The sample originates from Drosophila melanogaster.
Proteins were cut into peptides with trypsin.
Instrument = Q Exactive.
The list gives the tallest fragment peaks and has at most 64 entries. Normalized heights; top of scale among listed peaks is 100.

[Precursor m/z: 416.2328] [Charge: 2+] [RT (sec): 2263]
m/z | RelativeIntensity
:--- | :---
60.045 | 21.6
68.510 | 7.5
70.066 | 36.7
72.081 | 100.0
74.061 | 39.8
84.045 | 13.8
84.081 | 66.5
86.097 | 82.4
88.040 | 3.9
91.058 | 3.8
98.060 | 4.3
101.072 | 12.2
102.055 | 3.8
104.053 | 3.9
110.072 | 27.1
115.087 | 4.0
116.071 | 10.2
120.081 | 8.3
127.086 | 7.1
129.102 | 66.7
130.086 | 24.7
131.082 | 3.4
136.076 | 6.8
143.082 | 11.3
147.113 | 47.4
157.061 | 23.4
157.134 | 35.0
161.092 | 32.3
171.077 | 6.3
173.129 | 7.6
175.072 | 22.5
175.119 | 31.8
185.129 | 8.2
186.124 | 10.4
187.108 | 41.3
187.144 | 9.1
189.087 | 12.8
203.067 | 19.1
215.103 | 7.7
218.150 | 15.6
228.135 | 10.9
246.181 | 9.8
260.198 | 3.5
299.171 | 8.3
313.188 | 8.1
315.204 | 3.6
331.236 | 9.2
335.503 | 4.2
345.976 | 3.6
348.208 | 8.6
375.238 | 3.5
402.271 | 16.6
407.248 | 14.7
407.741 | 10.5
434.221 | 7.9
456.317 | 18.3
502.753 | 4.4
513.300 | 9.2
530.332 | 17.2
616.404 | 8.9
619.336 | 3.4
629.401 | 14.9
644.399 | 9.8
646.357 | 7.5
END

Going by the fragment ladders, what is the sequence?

The uncharged mass of the precursor at m/z 416.2328 (2+) is 830.451 Da.

We read the y series from the C-terminus, starting from water plus a proton (19.018):
y1 147.113: +128.095 = K
y2 218.150: +71.037 = A
y3 331.236: +113.086 = L/I
y4 402.271: +71.035 = A
y5 530.332: +128.061 = Q
y6 629.401: +99.069 = V
What remains between the final y ion and the whole peptide (MH+)? 202.06 = a mass that would fit D + S

So far the sequence reads [202.06 Da]VQALAK, with masses in place of the unread parts. L = Leu or Ile.

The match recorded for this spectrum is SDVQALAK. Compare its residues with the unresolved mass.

The gap of 202.06 is SD, calculated 202.059.
The peptide's calculated mass is 830.450 Da.

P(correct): 99%
Assigned peaks: y1 = 147.113 | y2 = 218.150 | y3 = 331.236 | y4 = 402.271 | y5 = 530.332 | y6 = 629.401 | y6 2+ = 315.204 | b2 = 203.067 | y1-H2O = 129.102 | y1-NH3 = 130.086 | y5-NH3 = 513.300 | a1 = 60.045 | a2 = 175.072 | internal VQA = 299.171 | internal QAL = 313.188 | imm(V) = 72.081 | imm(Q-NH3) = 84.045 | imm(K-NH3) = 84.081 | imm(L/I) = 86.097 | imm(D) = 88.040 | imm(Q) = 101.072